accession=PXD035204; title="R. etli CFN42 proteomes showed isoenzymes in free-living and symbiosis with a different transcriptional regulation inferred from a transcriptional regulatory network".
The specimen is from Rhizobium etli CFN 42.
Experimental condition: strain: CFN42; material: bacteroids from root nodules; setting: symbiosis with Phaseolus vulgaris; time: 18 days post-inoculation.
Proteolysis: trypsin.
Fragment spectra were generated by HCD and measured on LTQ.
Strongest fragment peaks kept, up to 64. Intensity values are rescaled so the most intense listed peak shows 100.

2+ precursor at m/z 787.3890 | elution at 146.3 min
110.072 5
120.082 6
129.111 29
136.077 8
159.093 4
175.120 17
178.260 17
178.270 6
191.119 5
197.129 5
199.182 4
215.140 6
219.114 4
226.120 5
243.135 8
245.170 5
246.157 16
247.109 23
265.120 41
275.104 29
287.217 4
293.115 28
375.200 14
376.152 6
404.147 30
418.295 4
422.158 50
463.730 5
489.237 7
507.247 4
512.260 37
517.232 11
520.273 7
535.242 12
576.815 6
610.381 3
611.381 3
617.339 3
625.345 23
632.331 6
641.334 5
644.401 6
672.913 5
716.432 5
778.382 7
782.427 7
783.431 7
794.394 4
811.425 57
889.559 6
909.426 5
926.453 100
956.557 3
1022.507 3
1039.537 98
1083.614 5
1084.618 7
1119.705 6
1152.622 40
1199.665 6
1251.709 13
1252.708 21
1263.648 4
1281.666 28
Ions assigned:
* 175.12 = y1
* 246.16 = y2
* 375.20 = y3
* 512.26 = y4
* 625.35 = y5
* 811.43 = y6
* 926.45 = y7
* 463.73 = y7++
* 1039.54 = y8
* 520.27 = y8++
* 1152.62 = y9
* 576.82 = y9++
* 1281.67 = y10
* 641.33 = y10++
* 293.12 = b2
* 422.16 = b3
* 535.24 = b4
* 794.39 = y6-NH3
* 909.43 = y7-NH3
* 1022.51 = y8-NH3
* 1263.65 = y10-H2O
* 632.33 = y10-H2O++
* 275.10 = b2-H2O
* 404.15 = b3-H2O
* 517.23 = b4-H2O
* 265.12 = a2
* 507.25 = a4
* 778.38 = precursor-H2O++
* 215.14 = EI-CO internal
* 243.14 = EI internal
* 110.07 = Imm-H
* 136.08 = Imm-Y
* 159.09 = Imm-W
Rank 1: EYEIIDWIHEAR
How sure: 99%
Modified residues: none
Formula: C72H104N18O22
Intensity explained: 75%
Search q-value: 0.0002
Protein's organism: Rhizobium etli
Order not fixed by the main ion series: E1-Y2